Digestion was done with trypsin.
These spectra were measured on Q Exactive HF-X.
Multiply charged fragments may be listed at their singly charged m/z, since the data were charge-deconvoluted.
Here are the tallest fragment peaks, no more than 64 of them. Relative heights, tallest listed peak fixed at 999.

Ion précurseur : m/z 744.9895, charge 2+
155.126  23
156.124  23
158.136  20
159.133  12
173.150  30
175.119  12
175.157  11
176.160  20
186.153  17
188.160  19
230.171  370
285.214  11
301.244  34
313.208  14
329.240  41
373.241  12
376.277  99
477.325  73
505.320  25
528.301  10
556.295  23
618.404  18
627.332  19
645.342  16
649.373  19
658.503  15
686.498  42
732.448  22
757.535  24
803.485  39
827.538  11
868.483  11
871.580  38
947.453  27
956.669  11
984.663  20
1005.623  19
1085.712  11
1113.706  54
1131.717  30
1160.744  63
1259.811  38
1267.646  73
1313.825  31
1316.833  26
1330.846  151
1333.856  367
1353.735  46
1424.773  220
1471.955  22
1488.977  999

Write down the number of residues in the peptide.
The peptide has 7 residues.

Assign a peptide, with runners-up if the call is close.
[TMT6plex]-VK[TMT6plex]ANLEK[TMT6plex] (confidence 99%)

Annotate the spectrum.
whole tag at 230.171 | a1 at 301.244 | b1 at 329.240 | y1 at 376.277 | y2 at 505.320 | y3 at 618.404 | a2 at 658.503 | b2 at 686.498 | y4 at 732.448 | b3 at 757.535 | y5 at 803.485 | b4 at 871.580 | a5 at 956.669 | b5 at 984.663 | a6 at 1085.712 | b6 at 1113.706 | y6 at 1160.744 | p at 1488.977